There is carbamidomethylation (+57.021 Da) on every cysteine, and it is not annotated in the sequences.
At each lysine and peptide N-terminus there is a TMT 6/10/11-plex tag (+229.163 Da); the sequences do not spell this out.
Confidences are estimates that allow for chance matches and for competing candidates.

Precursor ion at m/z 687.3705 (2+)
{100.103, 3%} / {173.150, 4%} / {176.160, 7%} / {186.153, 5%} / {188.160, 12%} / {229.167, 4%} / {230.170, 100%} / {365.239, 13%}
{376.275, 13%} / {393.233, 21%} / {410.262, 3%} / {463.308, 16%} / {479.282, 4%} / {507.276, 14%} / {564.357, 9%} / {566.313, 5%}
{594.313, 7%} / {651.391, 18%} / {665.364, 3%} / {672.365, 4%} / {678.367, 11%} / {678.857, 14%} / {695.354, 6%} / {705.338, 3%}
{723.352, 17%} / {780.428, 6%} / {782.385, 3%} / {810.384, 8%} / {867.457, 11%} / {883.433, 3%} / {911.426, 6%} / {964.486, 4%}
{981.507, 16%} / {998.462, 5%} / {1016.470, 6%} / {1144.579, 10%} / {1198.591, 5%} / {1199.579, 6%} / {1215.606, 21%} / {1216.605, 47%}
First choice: YNSESTSK
ID confidence: near certain, 99%
Cleavages seen: 7 of 7 | Protein match: Histidine-rich glycoprotein (FETUB, A0A8C0NY37) | Neutral mass: 1372.726 Da | Order taken from the database: none
Annotation: 230.170 (cleaved tag); 393.233 (b1); 651.391 (y4); 723.352 (b4); 981.507 (y7); 463.308 (y2); 678.857 (p-17^2+); 507.276 (b2); 365.239 (a1); 376.275 (y1); 867.457 (y6); 678.367 (p-18^2+); 564.357 (y3); 810.384 (b5); 594.313 (b3); 780.428 (y5); 911.426 (b6); 695.354 (a4); 998.462 (b7); 566.313 (a3); 479.282 (a2); 964.486 (y7-17); 883.433 (a6); 782.385 (a5); 705.338 (b4-18)

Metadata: Taxonomy: Canis lupus familiaris. Enzyme used for proteolysis: trypsin. Mass spectrometer used: Q Exactive Plus.